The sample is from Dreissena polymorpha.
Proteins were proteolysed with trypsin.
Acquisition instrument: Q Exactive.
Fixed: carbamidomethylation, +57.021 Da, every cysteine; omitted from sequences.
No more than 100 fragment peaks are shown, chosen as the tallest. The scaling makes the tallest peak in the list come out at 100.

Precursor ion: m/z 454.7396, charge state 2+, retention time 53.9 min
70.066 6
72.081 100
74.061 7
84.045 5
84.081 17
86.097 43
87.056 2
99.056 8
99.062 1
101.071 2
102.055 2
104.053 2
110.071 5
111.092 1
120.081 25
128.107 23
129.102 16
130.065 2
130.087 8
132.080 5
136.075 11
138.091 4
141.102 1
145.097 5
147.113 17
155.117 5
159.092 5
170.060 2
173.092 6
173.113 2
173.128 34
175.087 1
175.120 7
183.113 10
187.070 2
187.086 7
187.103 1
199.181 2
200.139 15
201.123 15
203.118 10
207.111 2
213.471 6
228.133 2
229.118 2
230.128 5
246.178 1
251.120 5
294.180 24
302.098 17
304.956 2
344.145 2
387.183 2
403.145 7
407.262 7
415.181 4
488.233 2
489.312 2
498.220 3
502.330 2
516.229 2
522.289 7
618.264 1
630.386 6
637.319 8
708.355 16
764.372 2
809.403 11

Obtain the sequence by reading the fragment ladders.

The precursor appears at m/z 454.7396 with charge 2+; its neutral mass is 907.465 Da.

y ions in order from the C-terminus, measured from water plus a proton (19.018):
y1 147.113: +128.095 = K
y2 294.180: +147.067 = F
y3 407.262: +113.082 = L/I
y4 522.289: +115.027 = D
y5 637.319: +115.030 = D
y6 708.355: +71.036 = A
y7 809.403: +101.048 = T
Mass difference, last y ion to MH+: 99.07 = V

In the b series, reading runs from the N-terminus and begins at a proton (1.007):
b2 201.123: +200.116 = a mass that would fit L/I + S, or T + V
b ion 387.183: +186.060 = a mass that would fit W, or A + D, or E + G

With a calculated mass of 907.465 Da, VTADDLFK is the matched peptide. The mass differences alone cannot distinguish L from I.

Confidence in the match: almost certain, 99%
Peak labels:
72.081	imm V
74.061	imm T
84.081	imm K-NH3
86.097	imm L/I
120.081	imm F
129.102	y1-H2O
130.087	y1-NH3
145.097	internal TA-CO
147.113	y1
173.092	internal TA
173.128	a2
183.113	b2-H2O
187.070	internal AD
201.123	b2
229.118	internal DL
294.180	y2
302.098	internal ADD
344.145	internal DDL
387.183	b4
403.145	internal TADD
407.262	y3
415.181	internal ADDL
522.289	y4
637.319	y5
708.355	y6
809.403	y7